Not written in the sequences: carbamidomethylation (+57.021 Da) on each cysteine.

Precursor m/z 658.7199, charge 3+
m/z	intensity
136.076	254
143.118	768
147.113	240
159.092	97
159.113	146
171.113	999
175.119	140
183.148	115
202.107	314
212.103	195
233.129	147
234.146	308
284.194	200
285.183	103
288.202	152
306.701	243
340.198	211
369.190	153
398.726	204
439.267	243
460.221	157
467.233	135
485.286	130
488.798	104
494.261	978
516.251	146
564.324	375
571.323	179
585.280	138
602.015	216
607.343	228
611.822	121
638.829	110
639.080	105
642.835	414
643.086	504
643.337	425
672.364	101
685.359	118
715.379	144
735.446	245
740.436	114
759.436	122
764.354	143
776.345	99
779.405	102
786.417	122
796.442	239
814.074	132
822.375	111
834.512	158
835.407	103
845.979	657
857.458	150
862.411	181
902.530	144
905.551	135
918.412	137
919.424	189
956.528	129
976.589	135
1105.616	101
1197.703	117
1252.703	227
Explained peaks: imm(Y) at 136.076; a2 at 143.118; y1 at 147.113; b2 at 171.113; internal-PN at 212.103; y2 at 234.146; b3 at 284.194; internal-PNK at 340.198; internal-PNKV at 439.267; y9^2 at 488.798; y4 at 494.261; y15^3 at 564.324; y5 at 607.343; internal-PNKVFE at 715.379; y6 at 735.446; y13^2 at 740.436; y7 at 834.512; y15^2 at 845.979; y16^2 at 902.530; y8 at 905.551; y9 at 976.589; y10 at 1105.616; y11 at 1252.703
Sequence: AVLPNKVFEAAVKIPYSK (near certain)
PTMs: none
Calculated monoisotopic mass: 1973.1350 Da
Error: +1.5 ppm
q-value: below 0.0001
From protein: Cytochrome f (petA, D1J7B1)
Protein positions: 69-86
Observed mass: 1973.138 Da

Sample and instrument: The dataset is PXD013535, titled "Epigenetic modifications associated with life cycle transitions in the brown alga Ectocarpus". Sample organism: Ectocarpus siliculosus. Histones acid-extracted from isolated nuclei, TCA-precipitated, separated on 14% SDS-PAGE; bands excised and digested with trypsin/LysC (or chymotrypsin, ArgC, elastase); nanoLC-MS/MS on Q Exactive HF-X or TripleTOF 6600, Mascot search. Enzyme: trypsin. The mass spectrometer used was Q Exactive HF-X, with HCD as the fragmentation method.